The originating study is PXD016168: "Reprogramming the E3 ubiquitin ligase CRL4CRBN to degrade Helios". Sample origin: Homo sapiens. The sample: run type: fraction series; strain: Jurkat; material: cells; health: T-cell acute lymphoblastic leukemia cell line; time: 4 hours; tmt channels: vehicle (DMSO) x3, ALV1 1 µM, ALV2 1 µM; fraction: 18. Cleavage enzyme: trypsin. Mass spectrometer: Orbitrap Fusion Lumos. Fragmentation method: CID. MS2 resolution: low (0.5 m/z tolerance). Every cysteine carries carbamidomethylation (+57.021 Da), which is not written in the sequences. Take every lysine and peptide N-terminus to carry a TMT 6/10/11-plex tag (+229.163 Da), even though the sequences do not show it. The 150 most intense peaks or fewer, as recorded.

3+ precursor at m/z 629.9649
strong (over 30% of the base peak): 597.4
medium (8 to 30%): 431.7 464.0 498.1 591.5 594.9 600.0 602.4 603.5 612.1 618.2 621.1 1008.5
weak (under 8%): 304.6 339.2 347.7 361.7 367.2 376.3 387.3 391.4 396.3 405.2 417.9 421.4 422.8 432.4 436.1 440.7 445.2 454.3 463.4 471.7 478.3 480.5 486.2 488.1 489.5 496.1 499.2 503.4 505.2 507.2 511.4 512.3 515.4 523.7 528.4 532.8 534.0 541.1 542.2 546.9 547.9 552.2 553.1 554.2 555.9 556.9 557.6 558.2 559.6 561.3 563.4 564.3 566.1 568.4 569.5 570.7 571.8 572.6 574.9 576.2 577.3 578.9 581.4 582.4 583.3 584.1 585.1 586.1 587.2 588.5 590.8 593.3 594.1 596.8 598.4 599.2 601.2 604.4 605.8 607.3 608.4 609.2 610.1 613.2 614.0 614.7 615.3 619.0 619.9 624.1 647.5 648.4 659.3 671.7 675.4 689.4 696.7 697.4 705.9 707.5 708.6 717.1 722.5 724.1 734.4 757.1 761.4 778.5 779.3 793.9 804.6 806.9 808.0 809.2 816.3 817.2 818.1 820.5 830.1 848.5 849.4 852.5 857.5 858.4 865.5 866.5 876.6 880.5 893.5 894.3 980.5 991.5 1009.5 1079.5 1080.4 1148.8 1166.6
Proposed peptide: HSGPNSADS[+27.9949]ANDGFVR
Posterior probability: 0.90
Modified residues: formylation on S9
Chemical formula: C75[13C]4H119N24[15N]O29
Monoisotopic mass: 1886.8710 Da
Matched intensity: 17%
Cleavages seen: 13 of 15
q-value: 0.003
Organism: Homo sapiens
Residues whose order the peaks leave open: S2-G3, N5-S6
Interpreted peaks: y4 at 478.3, y5 at 593.3, y6 at 707.5, y7 at 778.5, y8 at 893.5, y9 at 1008.5, y10 at 1079.5, b1 at 367.2, b3 at 511.4, b4 at 608.4, b8^2+ at 498.1, b9^2+ at 555.9, b10^2+ at 591.5, b11^2+ at 648.4, b12^2+ at 705.9, b13^2+ at 734.4, b14^2+ at 808.0, b15^2+ at 857.5, y6 M+1 at 708.6, y7 M+1 at 779.3, y8 M+1 at 894.3, y9 M+1 at 1009.5, y10 M+1 at 1080.4